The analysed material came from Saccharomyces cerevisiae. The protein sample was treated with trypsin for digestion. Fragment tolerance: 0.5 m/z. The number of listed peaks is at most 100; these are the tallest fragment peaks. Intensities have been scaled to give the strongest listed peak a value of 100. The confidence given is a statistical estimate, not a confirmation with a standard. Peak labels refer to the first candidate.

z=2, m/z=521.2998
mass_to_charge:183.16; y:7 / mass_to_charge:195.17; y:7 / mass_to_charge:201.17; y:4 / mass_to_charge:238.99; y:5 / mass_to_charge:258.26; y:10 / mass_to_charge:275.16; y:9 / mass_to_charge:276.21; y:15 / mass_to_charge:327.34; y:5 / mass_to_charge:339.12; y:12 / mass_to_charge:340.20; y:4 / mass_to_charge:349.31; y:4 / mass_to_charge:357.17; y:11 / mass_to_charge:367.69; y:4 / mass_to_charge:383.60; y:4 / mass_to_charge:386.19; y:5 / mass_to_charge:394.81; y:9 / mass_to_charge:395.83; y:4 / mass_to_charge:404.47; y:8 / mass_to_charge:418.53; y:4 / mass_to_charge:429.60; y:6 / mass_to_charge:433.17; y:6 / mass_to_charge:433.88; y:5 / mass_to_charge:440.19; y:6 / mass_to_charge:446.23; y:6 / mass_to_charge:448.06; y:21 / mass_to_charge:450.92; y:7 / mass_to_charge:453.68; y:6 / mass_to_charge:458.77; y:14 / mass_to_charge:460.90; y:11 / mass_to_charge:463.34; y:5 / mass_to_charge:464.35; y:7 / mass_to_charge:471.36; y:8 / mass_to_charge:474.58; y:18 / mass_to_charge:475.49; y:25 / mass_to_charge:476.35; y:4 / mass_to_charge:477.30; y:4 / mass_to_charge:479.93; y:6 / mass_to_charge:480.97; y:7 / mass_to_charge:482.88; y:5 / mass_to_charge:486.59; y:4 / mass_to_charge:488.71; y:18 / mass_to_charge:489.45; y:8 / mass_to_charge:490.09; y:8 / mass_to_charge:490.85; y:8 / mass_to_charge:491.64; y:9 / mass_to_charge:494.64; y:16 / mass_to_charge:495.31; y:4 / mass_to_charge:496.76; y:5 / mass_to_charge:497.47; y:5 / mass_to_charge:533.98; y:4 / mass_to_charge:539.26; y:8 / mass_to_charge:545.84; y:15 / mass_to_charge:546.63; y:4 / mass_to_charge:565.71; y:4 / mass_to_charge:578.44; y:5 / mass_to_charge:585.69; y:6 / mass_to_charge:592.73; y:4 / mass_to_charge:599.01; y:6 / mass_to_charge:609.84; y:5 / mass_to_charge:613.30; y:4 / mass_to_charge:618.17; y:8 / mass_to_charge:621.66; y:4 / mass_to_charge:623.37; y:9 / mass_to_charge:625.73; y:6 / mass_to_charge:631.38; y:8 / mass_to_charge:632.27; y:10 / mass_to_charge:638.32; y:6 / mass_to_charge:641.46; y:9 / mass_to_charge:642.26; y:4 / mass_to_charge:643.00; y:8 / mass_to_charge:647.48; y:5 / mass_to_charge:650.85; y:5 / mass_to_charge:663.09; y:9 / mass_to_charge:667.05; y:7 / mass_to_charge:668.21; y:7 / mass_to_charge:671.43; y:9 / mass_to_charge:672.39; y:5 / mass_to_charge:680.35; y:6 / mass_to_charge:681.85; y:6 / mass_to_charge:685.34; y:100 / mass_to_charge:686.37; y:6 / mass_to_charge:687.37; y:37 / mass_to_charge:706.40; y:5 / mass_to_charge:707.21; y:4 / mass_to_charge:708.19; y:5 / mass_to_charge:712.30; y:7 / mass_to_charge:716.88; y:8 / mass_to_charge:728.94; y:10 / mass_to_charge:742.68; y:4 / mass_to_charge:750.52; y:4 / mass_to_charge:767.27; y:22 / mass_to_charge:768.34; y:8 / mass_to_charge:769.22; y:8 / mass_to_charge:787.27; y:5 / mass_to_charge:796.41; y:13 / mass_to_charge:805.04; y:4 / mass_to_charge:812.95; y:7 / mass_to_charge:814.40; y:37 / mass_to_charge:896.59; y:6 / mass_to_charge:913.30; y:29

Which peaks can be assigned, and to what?
275.16 y2; 339.12 b3-H2O; 357.17 b3; 386.19 y3-H2O; 638.32 b6; 685.34 y6; 686.37 y6 isotope; 767.27 b7; 768.34 b7 isotope; 796.41 y7-H2O; 814.40 y7

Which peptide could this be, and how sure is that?
KVEPIAEQK
Match confidence: firm, 99%

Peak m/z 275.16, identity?
That peak, m/z 275.16, is y2: the last 2 residues (QK), charge 1+.

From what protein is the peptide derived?
Pre-mRNA-processing protein PRP40 (PRP40, P33203), residues 75 to 83.

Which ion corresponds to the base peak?
The ion y6 accounts for m/z 685.34: the last 6 residues (PIAEQK), charge 1+.